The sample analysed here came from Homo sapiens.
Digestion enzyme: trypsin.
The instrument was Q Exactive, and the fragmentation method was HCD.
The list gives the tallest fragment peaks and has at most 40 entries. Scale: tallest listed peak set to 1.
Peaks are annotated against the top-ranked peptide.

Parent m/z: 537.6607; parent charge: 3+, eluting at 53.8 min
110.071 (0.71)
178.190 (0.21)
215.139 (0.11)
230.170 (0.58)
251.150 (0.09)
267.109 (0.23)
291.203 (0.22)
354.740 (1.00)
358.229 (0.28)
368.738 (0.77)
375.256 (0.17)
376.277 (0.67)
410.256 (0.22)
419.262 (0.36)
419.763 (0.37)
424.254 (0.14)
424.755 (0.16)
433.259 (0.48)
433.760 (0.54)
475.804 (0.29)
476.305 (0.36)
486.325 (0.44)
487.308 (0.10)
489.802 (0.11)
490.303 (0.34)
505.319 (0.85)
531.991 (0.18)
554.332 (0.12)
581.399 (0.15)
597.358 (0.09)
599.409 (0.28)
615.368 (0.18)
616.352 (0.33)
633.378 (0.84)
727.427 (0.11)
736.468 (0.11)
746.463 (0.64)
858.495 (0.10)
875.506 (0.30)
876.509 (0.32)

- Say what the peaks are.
  Imm-H = 110.071, whole tag = 230.170, internal LH = 251.150, internal HE = 267.109, b3-H2O²⁺ = 291.203, b4²⁺ = 368.738, y1 = 376.277, b5-H2O²⁺ = 424.254, b5²⁺ = 433.259, b2 = 486.325, y2-H2O = 487.308, b6²⁺ = 489.802, y2 = 505.319, b3-H2O = 581.399, b3 = 599.409, y3-H2O = 615.368, y3-NH3 = 616.352, y3 = 633.378, b4 = 736.468, y4 = 746.463, y5 = 875.506, y5+i = 876.509

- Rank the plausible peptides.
  QK(+229.16)LHELQEK(+229.16)
Posterior probability: 98%

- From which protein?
  Apolipoprotein A-I (APOA1, P02647), residues 156 to 164.

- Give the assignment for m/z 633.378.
  Ion: y3. m/z: 633.378. Corresponds to the last 3 residues (QEK), charge 1+.

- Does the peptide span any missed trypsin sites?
  The number of missed sites is 1: after K2.